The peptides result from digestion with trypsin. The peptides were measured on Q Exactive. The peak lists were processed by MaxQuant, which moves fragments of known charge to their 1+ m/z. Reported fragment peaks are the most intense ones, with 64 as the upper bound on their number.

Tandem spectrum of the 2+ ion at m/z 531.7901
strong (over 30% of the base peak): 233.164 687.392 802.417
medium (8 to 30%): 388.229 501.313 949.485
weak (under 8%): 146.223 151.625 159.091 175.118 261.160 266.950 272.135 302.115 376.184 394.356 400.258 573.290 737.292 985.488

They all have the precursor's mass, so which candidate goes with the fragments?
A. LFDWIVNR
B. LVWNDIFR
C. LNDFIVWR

A, namely LFDWIVNR.

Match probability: 0.99
Ions assigned: [(175.12, "y1+ +R"), (388.23, "y3+ +VN"), (501.31, "y4+ +I"), (687.39, "y5+ +W"), (802.42, "y6+ +D"), (949.49, "y7+ +F"), (261.16, "b2+ +LF"), (376.18, "b3+ +D"), (272.14, "y2-NH3+"), (233.16, "a2+"), (302.12, "int. DW"), (159.09, "imm W")]